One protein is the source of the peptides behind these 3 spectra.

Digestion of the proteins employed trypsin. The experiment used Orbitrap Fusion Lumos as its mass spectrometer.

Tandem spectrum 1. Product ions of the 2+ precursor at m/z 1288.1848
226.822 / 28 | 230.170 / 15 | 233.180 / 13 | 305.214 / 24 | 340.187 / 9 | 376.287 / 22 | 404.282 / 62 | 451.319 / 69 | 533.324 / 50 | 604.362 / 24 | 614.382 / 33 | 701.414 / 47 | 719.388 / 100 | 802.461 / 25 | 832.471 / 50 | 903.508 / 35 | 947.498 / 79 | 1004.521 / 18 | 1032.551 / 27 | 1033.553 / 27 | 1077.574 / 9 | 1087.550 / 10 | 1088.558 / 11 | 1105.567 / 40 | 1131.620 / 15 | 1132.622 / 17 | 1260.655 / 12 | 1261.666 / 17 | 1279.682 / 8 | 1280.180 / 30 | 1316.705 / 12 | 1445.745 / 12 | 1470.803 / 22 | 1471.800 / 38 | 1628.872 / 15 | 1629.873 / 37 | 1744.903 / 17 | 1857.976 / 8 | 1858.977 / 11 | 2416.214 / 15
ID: (+304.21)-VEADLN(+0.98)GTPIEVETTSYK(+304.21)
Reliability: 99%
Marked peaks:
m/z 451.32: y1
m/z 614.38: y2
m/z 701.41: y3
m/z 802.46: y4
m/z 903.51: y5
m/z 1032.55: y6
m/z 1131.62: y7
m/z 1260.66: y8
m/z 1470.80: y10
m/z 1628.87: y12
m/z 404.28: b1
m/z 533.32: b2
m/z 604.36: b3
m/z 719.39: b4
m/z 832.47: b5
m/z 947.50: b6
m/z 1004.52: b7
m/z 1105.57: b8
m/z 1087.55: b8-H2O
m/z 376.29: a1
m/z 1077.57: a8
m/z 340.19: int PIE
m/z 305.21: intact tag
m/z 1033.55: y6+i
m/z 1088.56: b8-H2O+i
m/z 1132.62: y7+i
m/z 1261.67: y8+i
m/z 1471.80: y10+i

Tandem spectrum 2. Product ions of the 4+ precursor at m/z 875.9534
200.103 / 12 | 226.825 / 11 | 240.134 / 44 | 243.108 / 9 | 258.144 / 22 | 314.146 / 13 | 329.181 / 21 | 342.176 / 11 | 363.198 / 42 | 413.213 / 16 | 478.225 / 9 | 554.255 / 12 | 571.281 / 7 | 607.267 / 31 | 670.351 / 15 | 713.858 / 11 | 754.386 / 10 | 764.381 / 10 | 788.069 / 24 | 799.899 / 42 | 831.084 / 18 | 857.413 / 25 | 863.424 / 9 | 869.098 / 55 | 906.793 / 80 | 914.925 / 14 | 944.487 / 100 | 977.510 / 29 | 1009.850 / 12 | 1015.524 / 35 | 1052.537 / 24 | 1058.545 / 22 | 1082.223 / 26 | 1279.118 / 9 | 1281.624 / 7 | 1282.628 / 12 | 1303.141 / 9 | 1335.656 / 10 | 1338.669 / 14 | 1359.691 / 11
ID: ASVAQNVILNETK(+304.21)DDATGNK(+304.21)TDEDSTR
Reliability: 99%
Marked peaks:
m/z 363.20: y3
m/z 478.23: y4
m/z 607.27: y5
m/z 713.86: y10^2
m/z 764.38: y11^2
m/z 799.90: y12^2
m/z 857.41: y13^2
m/z 914.93: y14^2
m/z 754.39: y15^3
m/z 788.07: y16^3
m/z 831.08: y17^3
m/z 1303.14: y18^2
m/z 869.10: y18^3
m/z 1359.69: y19^2
m/z 906.79: y19^3
m/z 944.49: y20^3
m/z 977.51: y21^3
m/z 1015.52: y22^3
m/z 258.14: b3
m/z 329.18: b4
m/z 571.28: b6
m/z 670.35: b7
m/z 240.13: b3-H2O
m/z 554.26: b6-NH3
m/z 200.10: int AQ
m/z 243.11: int QN
m/z 314.15: int AQN
m/z 342.18: int QNV
m/z 413.21: int VAQN

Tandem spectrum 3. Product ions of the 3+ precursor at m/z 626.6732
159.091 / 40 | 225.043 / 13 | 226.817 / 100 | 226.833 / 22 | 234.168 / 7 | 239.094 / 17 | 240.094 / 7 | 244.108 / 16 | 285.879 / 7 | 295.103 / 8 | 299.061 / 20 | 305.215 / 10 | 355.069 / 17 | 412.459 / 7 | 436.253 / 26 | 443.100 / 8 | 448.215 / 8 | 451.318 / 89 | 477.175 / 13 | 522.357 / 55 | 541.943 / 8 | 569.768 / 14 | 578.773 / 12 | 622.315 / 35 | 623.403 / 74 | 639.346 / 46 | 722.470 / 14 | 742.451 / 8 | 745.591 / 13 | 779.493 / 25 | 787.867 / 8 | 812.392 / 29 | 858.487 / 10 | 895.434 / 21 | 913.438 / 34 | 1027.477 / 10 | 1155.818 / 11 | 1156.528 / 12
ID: (+304.21)-MGEW(+3.99)TWGVTAK(+304.21)
Reliability: 90%
Marked peaks:
m/z 451.32: y1
m/z 522.36: y2
m/z 623.40: y3
m/z 722.47: y4
m/z 779.49: y5
m/z 436.25: b1
m/z 622.32: b3
m/z 812.39: b4
m/z 913.44: b5
m/z 1156.53: b7
m/z 895.43: b5-H2O
m/z 244.11: int WG
m/z 159.09: imm. W
m/z 305.22: intact tag

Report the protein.
Major outer membrane protein (Bd0427, Q6MQN4).

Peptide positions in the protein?
MGEWTWGVTAK (125-135), VEADLNGTPIEVETTSYK (216-233), ASVAQNVILNETKDDATGNKTDEDSTR (286-312).

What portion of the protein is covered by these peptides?
Of the 353 residues in the protein, the peptides cover 56, or 16%.